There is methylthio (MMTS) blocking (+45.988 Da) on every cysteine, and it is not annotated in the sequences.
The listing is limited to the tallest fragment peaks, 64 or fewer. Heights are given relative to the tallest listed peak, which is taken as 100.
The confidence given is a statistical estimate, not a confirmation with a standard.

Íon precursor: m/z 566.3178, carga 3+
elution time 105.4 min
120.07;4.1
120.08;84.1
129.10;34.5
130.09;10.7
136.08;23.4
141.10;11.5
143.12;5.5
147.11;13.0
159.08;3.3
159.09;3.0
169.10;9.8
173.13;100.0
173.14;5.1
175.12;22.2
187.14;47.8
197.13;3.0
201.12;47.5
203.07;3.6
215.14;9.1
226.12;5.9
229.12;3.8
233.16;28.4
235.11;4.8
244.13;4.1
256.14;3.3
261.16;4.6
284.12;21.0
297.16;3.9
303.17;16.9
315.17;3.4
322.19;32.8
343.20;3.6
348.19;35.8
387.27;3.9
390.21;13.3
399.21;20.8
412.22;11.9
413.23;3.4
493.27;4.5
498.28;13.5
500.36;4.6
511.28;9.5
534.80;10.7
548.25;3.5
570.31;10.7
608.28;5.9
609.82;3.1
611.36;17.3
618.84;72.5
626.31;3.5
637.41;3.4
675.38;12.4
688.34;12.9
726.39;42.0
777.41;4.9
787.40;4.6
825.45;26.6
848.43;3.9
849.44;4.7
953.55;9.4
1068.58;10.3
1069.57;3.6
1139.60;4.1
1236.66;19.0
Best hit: SLFIPADKVDLVSHR (near certain, 99%)
Formula: C77H125N21O22
Calculated mass: 1695.9308 Da
Intensity explained: 69%
Bonds covered: 12 of 14
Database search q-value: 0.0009
From protein: High-affinity glutamine permease (GNP1, P48813)
Specificity: one end was not made by the enzyme
What each peak is:
120.08,imm(F)
141.10,internal PA-28
169.10,internal PA
173.13,a2
175.12,y1
201.12,b2
229.12,internal DL
233.16,internal LF-28
244.13,internal DK
261.16,internal LF
284.12,internal PAD
315.17,internal ADK
343.20,internal DKV
348.19,b3
399.21,y3
412.22,internal PADK
413.23,y7^2
498.28,y4
511.28,internal PADKV
534.80,y9^2
570.31,y10^2
611.36,y5
618.84,y11^2
626.31,internal PADKVD
675.38,y12^2
726.39,y6
825.45,y7
953.55,y8
1068.58,y9
1139.60,y10
1236.66,y11

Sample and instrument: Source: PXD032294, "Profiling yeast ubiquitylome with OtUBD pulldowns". The analysed material came from Saccharomyces cerevisiae. Sample conditions: material: whole cell lysate, affinity pulldown eluate; medium: YPD; time: mid-exponential phase. Digested with trypsin. MS/MS acquired on Q Exactive.